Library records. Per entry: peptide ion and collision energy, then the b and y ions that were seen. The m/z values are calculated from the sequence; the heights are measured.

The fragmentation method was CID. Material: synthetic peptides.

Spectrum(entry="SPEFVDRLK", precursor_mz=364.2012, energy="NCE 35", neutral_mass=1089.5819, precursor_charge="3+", mz_values=np.array([147.113, 185.092, 208.653, 260.197, 266.166, 314.135, 315.700, 389.235, 416.203, 416.298, 453.756, 461.203, 472.745, 502.282, 531.325, 560.271, 630.393, 675.298, 777.462, 831.400, 906.504]), intensity_values=np.array([37, 227, 146, 9, 46, 50, 73, 456, 119, 119, 874, 54, 379, 999, 75, 9, 48, 29, 24, 7, 2]), annotation=["y1", "b2", "y3++", "y2", "y4++", "b3", "y5++", "y6++", "b7++", "y3", "y7++", "b4", "b8++", "y8++", "y4", "b5", "y5", "b6", "y6", "b7", "y7"])

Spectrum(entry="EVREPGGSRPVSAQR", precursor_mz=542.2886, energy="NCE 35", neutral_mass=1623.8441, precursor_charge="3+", mz_values=np.array([175.119, 193.113, 229.118, 257.635, 303.178, 306.161, 329.188, 363.182, 374.215, 385.219, 407.238, 450.754, 461.247, 479.265, 484.749, 507.776, 514.262, 556.302, 560.315, 582.810, 611.315, 620.823, 626.326, 657.368, 661.844, 668.336, 698.874, 725.873, 748.408, 812.390, 813.469, 900.501, 957.522, 968.491, 1322.681]), intensity_values=np.array([45, 1, 5, 15, 3, 4, 44, 1, 12, 47, 17, 23, 99, 55, 357, 60, 212, 999, 29, 17, 11, 182, 65, 519, 162, 20, 35, 219, 20, 15, 10, 1, 2, 4, 1]), annotation=["y1", "b3++", "b2", "b4++", "y2", "b5++", "y6++", "b7++", "y3", "b3", "y7++", "y8++", "y4", "y9++", "b9++", "y10++", "b4", "y11++", "y5", "b11++", "b5", "y12++", "b12++", "y6", "b13++", "b6", "y13++", "b14++", "y14++", "b8", "y7", "y8", "y9", "b9", "b13"])

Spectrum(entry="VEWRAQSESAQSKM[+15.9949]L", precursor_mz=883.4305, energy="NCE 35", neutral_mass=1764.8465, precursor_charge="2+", mz_values=np.array([279.137, 407.232, 415.198, 429.217, 455.221, 494.264, 498.737, 537.254, 571.299, 598.285, 622.323, 636.802, 642.336, 676.335, 680.318, 693.360, 744.365, 769.375, 770.394, 780.392, 817.883, 833.896, 857.426, 909.435, 986.469, 996.467, 1073.501, 1124.525, 1144.538, 1195.562, 1272.597, 1351.663, 1359.629, 1487.724, 1537.743, 1666.785]), intensity_values=np.array([49, 53, 9, 1, 4, 105, 2, 10, 106, 4, 42, 31, 57, 20, 79, 63, 154, 999, 333, 179, 441, 71, 100, 25, 409, 97, 165, 15, 309, 63, 634, 7, 300, 303, 8, 1]), annotation=["y2", "y3", "b3", "b7++", "y8++", "y4", "y9++", "b9++", "b4", "y11++", "y5", "b11++", "b5", "y12++", "b12++", "y6", "b13++", "y13++", "b6", "y7", "b14++", "y14++", "b7", "y8", "b8", "y9", "b9", "y10", "b10", "y11", "b11", "y12", "b12", "b13", "y13", "y14"])

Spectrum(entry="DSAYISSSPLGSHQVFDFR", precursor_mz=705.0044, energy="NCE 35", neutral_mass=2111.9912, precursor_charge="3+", mz_values=np.array([203.066, 274.103, 322.187, 342.179, 406.208, 437.167, 437.214, 474.738, 518.254, 546.765, 550.251, 584.283, 603.307, 637.283, 651.802, 651.833, 683.351, 695.349, 724.315, 738.865, 765.365, 782.381, 811.347, 811.410, 838.899, 838.923, 896.413, 908.400, 920.455, 948.469, 955.973, 999.489, 1021.484, 1035.501, 1078.505, 1092.522, 1165.537, 1205.606, 1302.596, 1302.659, 1389.691]), intensity_values=np.array([2, 37, 49, 4, 1, 124, 124, 7, 11, 18, 131, 13, 6, 47, 53, 53, 9, 138, 13, 125, 20, 999, 23, 23, 783, 783, 39, 4, 313, 21, 82, 2, 7, 2, 4, 3, 4, 2, 1, 1, 1]), annotation=["b2", "b3", "y2", "y5++", "y6++", "b4", "y3", "y7++", "y8++", "y9++", "b5", "y4", "y10++", "b6", "b13++", "y11++", "y5", "y12++", "b7", "y13++", "b15++", "y14++", "b8", "y6", "b16++", "y15++", "b17++", "b9", "y16++", "y7", "y17++", "y18++", "b10", "y8", "b11", "y9", "b12", "y10", "b13", "y11", "y12"])

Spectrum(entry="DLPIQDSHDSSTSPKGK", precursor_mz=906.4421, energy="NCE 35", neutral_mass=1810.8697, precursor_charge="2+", mz_values=np.array([326.171, 332.229, 396.217, 429.282, 439.255, 516.314, 522.259, 565.775, 567.314, 617.362, 623.289, 682.341, 687.318, 692.305, 704.394, 743.860, 769.373, 791.426, 792.387, 804.879, 833.389, 848.929, 1021.458, 1043.512, 1108.491, 1130.544, 1195.523, 1245.571, 1296.570, 1373.629, 1383.602, 1480.655, 1486.713, 1583.766, 1608.750, 1665.771]), intensity_values=np.array([12, 2, 4, 86, 9, 37, 9, 17, 24, 27, 10, 14, 35, 11, 31, 20, 17, 180, 999, 19, 60, 458, 94, 46, 17, 139, 15, 121, 20, 47, 65, 3, 18, 18, 14, 3]), annotation=["b3", "y3", "y8++", "y4", "b4", "y5", "y10++", "y11++", "b5", "y6", "y12++", "b6", "y13++", "b13++", "y7", "y14++", "b7", "y8", "y15++", "b15++", "b16++", "y16++", "b9", "y10", "b10", "y11", "b11", "y12", "b12", "y13", "b13", "b14", "y14", "y15", "b15", "b16"])

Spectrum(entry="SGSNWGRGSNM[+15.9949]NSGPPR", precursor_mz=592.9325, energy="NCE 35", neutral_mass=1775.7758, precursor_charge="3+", mz_values=np.array([175.119, 185.116, 232.093, 257.143, 272.172, 314.164, 346.136, 369.224, 373.172, 387.682, 401.683, 426.246, 444.703, 445.199, 488.219, 502.221, 513.278, 516.730, 532.215, 575.738, 623.291, 627.321, 632.760, 676.276, 704.787, 716.331, 745.338, 753.313, 773.352, 774.356, 802.359, 816.868, 845.379, 888.399, 889.391, 975.431, 1003.434, 1032.453, 1150.469, 1264.512, 1408.566]), intensity_values=np.array([11, 13, 26, 3, 18, 11, 67, 194, 10, 57, 2, 588, 110, 110, 34, 39, 275, 107, 246, 679, 999, 260, 148, 320, 85, 724, 81, 10, 483, 124, 31, 181, 28, 25, 70, 2, 40, 6, 8, 1, 4]), annotation=["y1", "y3++", "b3", "y5++", "y2", "y6++", "b4", "y3", "b7++", "y7++", "b8++", "y4", "y8++", "b9++", "y9++", "b10++", "y5", "y10++", "b5", "b11++", "y12++", "y6", "b12++", "b13++", "b14++", "y13++", "b7", "b15++", "y14++", "y7", "b8", "y15++", "y16++", "y8", "b9", "y9", "b10", "y10", "b11", "b12", "b14"])

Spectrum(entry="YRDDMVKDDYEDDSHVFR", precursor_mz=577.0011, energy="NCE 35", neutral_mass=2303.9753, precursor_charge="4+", mz_values=np.array([175.119, 211.132, 218.103, 254.129, 279.661, 292.472, 303.481, 320.172, 322.187, 323.177, 335.486, 341.137, 341.824, 380.690, 421.256, 434.520, 435.199, 438.204, 454.718, 466.525, 477.535, 509.223, 512.232, 542.246, 550.226, 554.219, 558.315, 569.745, 583.230, 584.257, 585.926, 624.269, 628.916, 641.770, 645.347, 651.277, 661.939, 662.611, 681.266, 699.284, 710.962, 714.645, 715.798, 760.374, 763.331, 773.312, 780.334, 812.866, 830.825, 874.341, 875.401, 878.386, 908.429, 942.871, 993.413, 1004.443, 1023.456, 1138.483, 1167.506, 1282.533, 1301.547, 1397.560]), intensity_values=np.array([68, 20, 19, 17, 258, 14, 61, 59, 258, 999, 18, 42, 22, 238, 645, 28, 143, 219, 31, 27, 71, 305, 218, 163, 489, 124, 249, 159, 3, 158, 99, 245, 257, 251, 134, 198, 54, 137, 261, 840, 31, 17, 203, 129, 433, 570, 866, 107, 900, 130, 173, 31, 96, 33, 10, 37, 21, 19, 7, 6, 2, 2]), annotation=["y1", "y3++", "b3++", "y6+++", "y4++", "y7+++", "b7+++", "b2", "y2", "y5++", "y8+++", "b5++", "b8+++", "y6++", "y3", "b10+++", "b3", "y7++", "b7++", "y11+++", "b11+++", "y12+++", "b8++", "y13+++", "b4", "b13+++", "y4", "b9++", "b14+++", "y9++", "y14+++", "y15+++", "b15+++", "y10++", "y5", "b10++", "b16+++", "y16+++", "b5", "y11++", "b17+++", "y17+++", "b11++", "y6", "y12++", "b12++", "b6", "y13++", "b13++", "b14++", "y7", "y14++", "b7", "b15++", "y16++", "y8", "b8", "b9", "y9", "y10", "b10", "y11"])

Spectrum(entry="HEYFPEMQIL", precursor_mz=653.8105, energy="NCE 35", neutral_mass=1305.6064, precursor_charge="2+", mz_values=np.array([245.186, 267.109, 373.245, 402.172, 430.172, 467.692, 504.285, 531.721, 577.241, 588.263, 633.328, 674.293, 730.380, 803.336, 877.449, 934.376, 1040.512, 1062.435, 1175.519]), intensity_values=np.array([31, 3, 19, 1, 7, 32, 17, 205, 105, 999, 6, 4, 95, 37, 6, 36, 1, 155, 9]), annotation=["y2", "b2", "y3", "b6++", "b3", "b7++", "y4", "b8++", "b4", "b9++", "y5", "b5", "y6", "b6", "y7", "b7", "y8", "b8", "b9"])

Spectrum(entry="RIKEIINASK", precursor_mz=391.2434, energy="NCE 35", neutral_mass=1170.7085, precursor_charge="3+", mz_values=np.array([117.576, 147.113, 153.095, 210.116, 234.145, 264.169, 266.658, 270.192, 305.182, 320.711, 323.200, 377.253, 387.721, 398.287, 419.225, 434.274, 451.769, 469.793, 508.311, 513.309, 527.330, 532.309, 640.414, 645.393, 753.498, 774.436, 867.541, 902.531, 1025.610]), intensity_values=np.array([1, 160, 66, 13, 207, 289, 113, 206, 179, 470, 81, 322, 1, 511, 999, 51, 54, 110, 29, 311, 347, 931, 172, 264, 33, 65, 6, 5, 1]), annotation=["y2++", "y1", "y3++", "y4++", "y2", "b4++", "y5++", "b2", "y3", "b5++", "y6++", "b6++", "y7++", "b3", "y4", "b7++", "y8++", "b8++", "y9++", "b9++", "b4", "y5", "b5", "y6", "b6", "y7", "b7", "y8", "b9"])

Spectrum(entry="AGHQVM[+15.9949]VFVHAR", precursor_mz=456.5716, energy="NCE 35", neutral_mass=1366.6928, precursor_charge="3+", mz_values=np.array([129.066, 175.119, 192.111, 241.645, 246.156, 247.130, 266.125, 315.180, 320.647, 364.714, 370.181, 383.215, 394.183, 438.231, 443.716, 482.283, 487.766, 493.250, 493.252, 551.795, 561.779, 597.298, 620.324, 629.352, 640.287, 728.420, 739.356, 875.456, 886.424, 985.492, 1102.583]), intensity_values=np.array([21, 130, 137, 158, 178, 71, 202, 361, 172, 133, 242, 815, 288, 943, 307, 999, 316, 139, 139, 420, 219, 291, 130, 632, 309, 225, 350, 36, 114, 36, 7]), annotation=["b2", "y1", "y3++", "y4++", "y2", "b5++", "b3", "y5++", "b6++", "y6++", "b7++", "y3", "b4", "y7++", "b8++", "y4", "y8++", "b9++", "b5", "y9++", "b10++", "b11++", "y10++", "y5", "b6", "y6", "b7", "y7", "b8", "b9", "y9"])

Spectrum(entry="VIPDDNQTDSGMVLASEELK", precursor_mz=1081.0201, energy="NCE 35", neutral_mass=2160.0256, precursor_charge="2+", mz_values=np.array([389.239, 425.239, 518.282, 540.266, 582.302, 605.314, 639.816, 654.309, 676.351, 690.340, 754.369, 782.368, 789.435, 811.391, 868.904, 883.416, 888.504, 926.417, 974.944, 998.443, 1019.544, 1031.486, 1085.475, 1142.496, 1163.598, 1273.536, 1278.625, 1372.605, 1379.672, 1485.689, 1507.731, 1556.726, 1621.774, 1643.758, 1736.801, 1772.801, 1851.828, 1901.843, 1948.880]), intensity_values=np.array([4, 2, 4, 1, 1, 30, 1, 3, 33, 1, 2, 6, 41, 3, 2, 6, 23, 2, 999, 9, 7, 6, 1, 4, 31, 17, 14, 22, 29, 15, 4, 10, 14, 4, 4, 3, 1, 1, 8]), annotation=["y3", "b4", "y4", "b5", "y11++", "y5", "y12++", "b6", "y6", "y13++", "y14++", "b7", "y7", "y15++", "y16++", "b8", "y8", "y17++", "y18++", "b9", "y9", "y19++", "b10", "b11", "y11", "b12", "y12", "b13", "y13", "b14", "y14", "b15", "y15", "b16", "y16", "b17", "y17", "b18", "y18"])

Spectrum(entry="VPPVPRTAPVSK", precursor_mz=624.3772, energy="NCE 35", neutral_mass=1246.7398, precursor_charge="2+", mz_values=np.array([197.128, 234.145, 294.181, 333.213, 374.229, 393.250, 409.748, 428.256, 430.266, 458.274, 490.302, 501.303, 507.808, 526.317, 551.324, 574.843, 602.351, 646.404, 747.451, 758.452, 818.488, 855.505, 915.541, 954.573, 1014.609, 1051.626, 1101.641, 1148.679]), intensity_values=np.array([26, 21, 22, 2, 3, 24, 1, 10, 28, 10, 1, 4, 11, 137, 19, 999, 28, 5, 5, 2, 41, 117, 9, 18, 56, 391, 27, 7]), annotation=["b2", "y2", "b3", "y3", "b7++", "b4", "b8++", "y8++", "y4", "b9++", "b5", "y5", "b10++", "y10++", "b11++", "y11++", "y6", "b6", "b7", "y7", "b8", "y8", "b9", "y9", "b10", "y10", "b11", "y11"])

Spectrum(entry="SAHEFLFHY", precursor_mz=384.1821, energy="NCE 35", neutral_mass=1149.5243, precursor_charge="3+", mz_values=np.array([148.571, 159.076, 160.074, 182.081, 213.093, 233.608, 286.627, 290.150, 296.135, 319.140, 343.169, 363.684, 416.703, 425.178, 428.205, 466.208, 485.233, 496.735, 532.253, 572.246, 579.293, 685.330, 726.361, 832.399, 855.404]), intensity_values=np.array([1, 18, 1, 55, 8, 49, 120, 148, 29, 54, 202, 38, 1, 33, 7, 999, 97, 205, 210, 241, 235, 23, 13, 12, 5]), annotation=["b3++", "b2", "y2++", "y1", "b4++", "y3++", "b5++", "y4++", "b3", "y2", "b6++", "y5++", "b7++", "b4", "y6++", "y3", "b8++", "y7++", "y8++", "b5", "y4", "b6", "y5", "b7", "y6"])